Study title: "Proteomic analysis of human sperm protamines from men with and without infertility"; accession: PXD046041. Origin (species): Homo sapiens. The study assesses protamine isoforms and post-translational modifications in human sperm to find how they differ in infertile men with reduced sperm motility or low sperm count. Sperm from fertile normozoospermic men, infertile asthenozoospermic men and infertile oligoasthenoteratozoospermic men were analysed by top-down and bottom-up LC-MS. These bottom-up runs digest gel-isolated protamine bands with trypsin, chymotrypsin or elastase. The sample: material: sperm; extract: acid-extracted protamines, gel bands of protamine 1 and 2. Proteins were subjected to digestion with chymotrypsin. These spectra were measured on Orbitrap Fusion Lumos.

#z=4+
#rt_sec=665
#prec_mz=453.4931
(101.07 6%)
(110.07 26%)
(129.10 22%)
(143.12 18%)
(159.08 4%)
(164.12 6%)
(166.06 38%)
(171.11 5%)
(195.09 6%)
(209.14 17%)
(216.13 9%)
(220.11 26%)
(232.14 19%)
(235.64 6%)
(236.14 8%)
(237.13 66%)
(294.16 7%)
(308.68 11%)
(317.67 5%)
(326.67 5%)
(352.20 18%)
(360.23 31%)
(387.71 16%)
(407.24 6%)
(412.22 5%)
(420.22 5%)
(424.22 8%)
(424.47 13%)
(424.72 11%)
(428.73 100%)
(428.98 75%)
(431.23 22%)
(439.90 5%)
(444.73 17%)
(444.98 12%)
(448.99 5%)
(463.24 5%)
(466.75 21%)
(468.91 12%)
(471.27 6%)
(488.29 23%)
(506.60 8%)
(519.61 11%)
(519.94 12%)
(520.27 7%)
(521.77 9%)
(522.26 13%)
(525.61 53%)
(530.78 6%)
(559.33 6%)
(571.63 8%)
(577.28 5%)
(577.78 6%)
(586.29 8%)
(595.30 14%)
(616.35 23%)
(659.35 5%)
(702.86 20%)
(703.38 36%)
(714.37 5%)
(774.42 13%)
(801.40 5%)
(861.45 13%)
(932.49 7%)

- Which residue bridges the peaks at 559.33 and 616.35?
  The gap amounts to 57.02; the matching residue is glycine (G) at residue mass 57.02.

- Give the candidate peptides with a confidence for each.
  - VHGLSKEQASASGAQKGR: 99%

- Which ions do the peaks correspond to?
  m/z 101.07: immonium Q
m/z 110.07: immonium H
m/z 143.12: internal GL-CO
m/z 159.08: internal AS
m/z 171.11: internal GL
m/z 195.09: internal HG
m/z 209.14: a2
m/z 216.13: internal SK
m/z 232.14: y2
m/z 236.14: y4-NH3++
m/z 237.13: b2
m/z 294.16: b3
m/z 308.68: y6++
m/z 352.20: y7++
m/z 360.23: y3
m/z 387.71: y8++
m/z 407.24: b4
m/z 428.73: y17++++
m/z 428.98: y17++++ isotope
m/z 431.23: y9++
m/z 439.90: y13+++
m/z 448.99: parent-H2O++++
m/z 466.75: y10++
m/z 468.91: y14+++
m/z 471.27: y4-NH3
m/z 488.29: y4
m/z 506.60: y15+++
m/z 521.77: y11-H2O++
m/z 522.26: y11-NH3++
m/z 525.61: y16+++
m/z 530.78: y11++
m/z 559.33: y5
m/z 586.29: y12-H2O++
m/z 595.30: y12++
m/z 616.35: y6
m/z 659.35: y13++
m/z 702.86: y14++
m/z 703.38: y7
m/z 774.42: y8
m/z 861.45: y9
m/z 932.49: y10